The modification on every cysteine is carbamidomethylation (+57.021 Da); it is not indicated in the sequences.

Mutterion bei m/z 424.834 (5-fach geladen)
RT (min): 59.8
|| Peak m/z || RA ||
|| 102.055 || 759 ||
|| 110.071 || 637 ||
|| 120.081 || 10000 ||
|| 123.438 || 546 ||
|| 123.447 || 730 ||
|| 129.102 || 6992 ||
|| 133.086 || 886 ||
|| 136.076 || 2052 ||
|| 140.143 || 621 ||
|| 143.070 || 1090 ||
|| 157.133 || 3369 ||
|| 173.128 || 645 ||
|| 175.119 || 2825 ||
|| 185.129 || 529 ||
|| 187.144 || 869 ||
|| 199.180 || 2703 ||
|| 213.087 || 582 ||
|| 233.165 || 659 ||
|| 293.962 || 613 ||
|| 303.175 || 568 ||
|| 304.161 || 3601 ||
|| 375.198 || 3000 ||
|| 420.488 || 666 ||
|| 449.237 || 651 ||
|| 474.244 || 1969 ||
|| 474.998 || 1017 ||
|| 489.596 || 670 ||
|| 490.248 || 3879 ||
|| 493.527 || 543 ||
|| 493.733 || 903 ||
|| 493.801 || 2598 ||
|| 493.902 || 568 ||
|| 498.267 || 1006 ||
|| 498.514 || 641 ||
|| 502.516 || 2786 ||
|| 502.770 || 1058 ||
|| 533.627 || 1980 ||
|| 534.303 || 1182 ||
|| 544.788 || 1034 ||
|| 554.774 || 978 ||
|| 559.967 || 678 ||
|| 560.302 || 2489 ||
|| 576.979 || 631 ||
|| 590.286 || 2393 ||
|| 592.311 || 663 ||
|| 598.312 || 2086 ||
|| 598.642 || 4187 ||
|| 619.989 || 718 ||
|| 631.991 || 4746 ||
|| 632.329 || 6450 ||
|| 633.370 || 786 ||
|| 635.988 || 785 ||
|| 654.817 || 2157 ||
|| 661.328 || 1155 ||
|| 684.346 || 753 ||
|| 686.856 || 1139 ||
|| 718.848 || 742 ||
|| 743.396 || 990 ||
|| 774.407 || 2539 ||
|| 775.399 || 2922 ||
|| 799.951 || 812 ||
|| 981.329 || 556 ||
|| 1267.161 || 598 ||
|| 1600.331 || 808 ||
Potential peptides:
#1 ILTDKLKEAETRAEFAER [0.99]
Formula: C92H154N26O31
Calculated monoisotopic mass: 2119.1273 Da
Explained intensity: 52%
Protein's organism: Homo sapiens
Observed mass: 2119.134 Da
Order taken from the database: T11-E14
Ions assigned: y1+ +R 175.119, y2+ +E 304.161, y3+ +A 375.198, y8++ 490.248, y9++ +E 554.774, y10++ +A 590.286, y11++ +E 654.817, y12++ +K 718.848, y13++ +L 775.399, y14+++ +K 559.967, y15+++ +D 598.312, y16+++ +T 631.991, b14++ 799.951, b14+++ 533.627, a2+ 199.180, Imm-E 102.055, Imm-F 120.081, y15+++ iso1 598.642, y16+++ iso1 632.329

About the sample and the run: Organism of origin: Homo sapiens. Peptides were produced with trypsin as the protease. Frag. method: HCD.